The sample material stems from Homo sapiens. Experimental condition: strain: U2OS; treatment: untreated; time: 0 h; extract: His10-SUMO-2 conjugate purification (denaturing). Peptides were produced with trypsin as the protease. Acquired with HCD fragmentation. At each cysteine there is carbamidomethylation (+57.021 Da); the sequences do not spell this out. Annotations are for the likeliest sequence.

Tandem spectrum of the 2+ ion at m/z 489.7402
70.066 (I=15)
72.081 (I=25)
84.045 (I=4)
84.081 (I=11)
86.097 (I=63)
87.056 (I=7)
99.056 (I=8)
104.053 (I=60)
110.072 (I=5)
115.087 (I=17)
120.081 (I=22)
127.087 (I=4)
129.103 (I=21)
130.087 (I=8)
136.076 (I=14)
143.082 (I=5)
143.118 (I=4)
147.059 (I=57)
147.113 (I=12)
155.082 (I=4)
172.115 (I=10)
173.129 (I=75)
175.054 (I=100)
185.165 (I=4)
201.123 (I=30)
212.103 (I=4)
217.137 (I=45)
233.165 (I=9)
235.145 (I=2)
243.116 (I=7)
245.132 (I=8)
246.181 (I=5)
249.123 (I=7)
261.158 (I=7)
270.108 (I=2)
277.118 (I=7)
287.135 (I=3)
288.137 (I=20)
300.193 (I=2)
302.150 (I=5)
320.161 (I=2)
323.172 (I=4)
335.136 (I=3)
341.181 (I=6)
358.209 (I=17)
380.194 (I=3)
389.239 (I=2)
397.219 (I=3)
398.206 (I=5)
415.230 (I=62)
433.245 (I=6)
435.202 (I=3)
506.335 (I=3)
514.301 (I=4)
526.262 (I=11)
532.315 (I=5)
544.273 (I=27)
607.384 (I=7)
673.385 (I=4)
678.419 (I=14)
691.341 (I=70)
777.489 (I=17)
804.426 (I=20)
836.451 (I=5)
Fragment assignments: 175.05 (b1), 691.34 (y6), 86.10 (imm(L/I)), 415.23 (y4), 104.05 (imm(M)), 147.06 (a1), 544.27 (y5), 120.08 (imm(F)), 129.10 (y1-18), 804.43 (y7), 288.14 (b2), 358.21 (y3), 70.07 (imm(P)), 147.11 (y1), 526.26 (y5-18), 84.08 (imm(K-17)), 130.09 (y1-17), 87.06 (imm(N)), 261.16 (y2), 249.12 (int(FE-28)), 277.12 (int(FE)), 341.18 (y3-17), 398.21 (y4-17), 155.08 (int(GP)), 212.10 (int(PN)), 127.09 (int(GP-28)), 84.05 (imm(E-18)), 397.22 (y4-18), 435.20 (b3)
Peptide: (carb)-MIFEGPNK (0.99)
Modified residues: carbamylation on the N-terminus | Molecular formula: C43H67N11O13S | Theoretical neutral mass: 977.4641 Da | Precursor error: +1.8 ppm | Neutral mass: 977.466 Da